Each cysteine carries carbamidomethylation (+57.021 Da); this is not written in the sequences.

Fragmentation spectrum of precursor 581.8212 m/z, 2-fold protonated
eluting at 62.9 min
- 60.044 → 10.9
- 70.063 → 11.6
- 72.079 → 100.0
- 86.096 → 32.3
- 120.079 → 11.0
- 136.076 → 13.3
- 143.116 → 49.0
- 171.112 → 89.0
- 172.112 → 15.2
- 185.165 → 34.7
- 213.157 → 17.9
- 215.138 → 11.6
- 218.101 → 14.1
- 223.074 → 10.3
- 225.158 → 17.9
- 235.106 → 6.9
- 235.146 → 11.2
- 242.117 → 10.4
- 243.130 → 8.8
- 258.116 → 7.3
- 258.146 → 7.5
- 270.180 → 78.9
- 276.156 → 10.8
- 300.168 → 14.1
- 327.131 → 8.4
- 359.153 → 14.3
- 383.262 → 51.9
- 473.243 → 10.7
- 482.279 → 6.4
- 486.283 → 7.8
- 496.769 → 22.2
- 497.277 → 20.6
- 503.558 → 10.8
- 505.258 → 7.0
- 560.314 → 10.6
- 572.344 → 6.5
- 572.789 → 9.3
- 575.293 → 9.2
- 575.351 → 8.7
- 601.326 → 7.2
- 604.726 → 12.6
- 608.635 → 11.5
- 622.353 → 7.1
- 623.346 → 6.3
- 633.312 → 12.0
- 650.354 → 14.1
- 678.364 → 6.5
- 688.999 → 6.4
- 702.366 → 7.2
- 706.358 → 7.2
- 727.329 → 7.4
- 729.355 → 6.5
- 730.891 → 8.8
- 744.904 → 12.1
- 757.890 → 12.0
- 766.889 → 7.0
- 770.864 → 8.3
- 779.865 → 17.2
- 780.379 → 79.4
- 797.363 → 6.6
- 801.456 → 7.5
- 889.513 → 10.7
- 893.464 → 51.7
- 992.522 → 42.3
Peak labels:
72.08,immonium V
171.11,b2
780.38,y6
270.18,b3
383.26,b4
893.46,y7
143.12,a2
992.52,y8
86.10,immonium L/I
496.77,y8++
633.31,y5
120.08,immonium F
276.16,y2
258.15,y2-H2O
Top candidate: AVVLFDEIEK
Confidence in the match: near certain
Monoisotopic mass: 1161.6281 Da; Error: -0.3 ppm; Bond coverage: 5 of 9; Residues the ladder does not order: A1-V2, D6-I8, E9-K10

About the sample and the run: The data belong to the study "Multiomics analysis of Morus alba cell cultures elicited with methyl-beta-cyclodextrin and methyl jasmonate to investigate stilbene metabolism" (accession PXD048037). Species: Morus alba. Recorded for this sample: material: suspension culture cells; extract: total protein, phenol extraction, tryptic digest. Enzyme: trypsin. The instrument was 6550 iFunnel Q-TOF LC/MS, and the fragmentation method was CID.